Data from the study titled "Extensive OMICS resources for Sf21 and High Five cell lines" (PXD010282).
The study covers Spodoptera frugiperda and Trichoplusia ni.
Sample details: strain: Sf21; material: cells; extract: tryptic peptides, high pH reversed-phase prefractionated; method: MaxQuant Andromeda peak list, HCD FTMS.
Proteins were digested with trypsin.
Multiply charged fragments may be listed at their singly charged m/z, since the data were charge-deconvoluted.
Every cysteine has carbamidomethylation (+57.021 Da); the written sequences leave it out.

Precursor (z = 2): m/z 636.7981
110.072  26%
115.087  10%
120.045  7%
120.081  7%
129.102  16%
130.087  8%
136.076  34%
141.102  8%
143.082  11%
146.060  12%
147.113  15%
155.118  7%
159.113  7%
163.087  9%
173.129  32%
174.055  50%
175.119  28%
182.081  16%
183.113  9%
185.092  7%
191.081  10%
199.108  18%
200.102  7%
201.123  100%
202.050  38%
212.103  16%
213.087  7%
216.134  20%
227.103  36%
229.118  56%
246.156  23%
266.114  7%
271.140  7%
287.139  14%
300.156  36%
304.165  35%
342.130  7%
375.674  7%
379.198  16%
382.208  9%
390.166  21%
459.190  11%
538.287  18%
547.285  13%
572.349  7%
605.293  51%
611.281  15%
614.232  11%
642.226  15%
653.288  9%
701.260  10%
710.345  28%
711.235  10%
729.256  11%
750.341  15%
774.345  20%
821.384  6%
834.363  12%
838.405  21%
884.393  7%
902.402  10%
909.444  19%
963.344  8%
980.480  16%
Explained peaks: y1 +R (175.12) | y5 (611.28) | y6 +Y (774.35) | y7 +Q (902.40) | b2 +DI (229.12) | b3 +A (300.16) | y5-CH4SO (547.29) | y6-CH4SO (710.35) | y7-CH4SO (838.41) | y7-H2O (884.39) | y8-CH4SO (909.44) | y9-CH4SO (980.48) | a2 (201.12) | AAQ internal (271.14) | immonium Y (136.08)
Possible peptides:
1. DIAAQYTTM[Oxidation]SR | 99%
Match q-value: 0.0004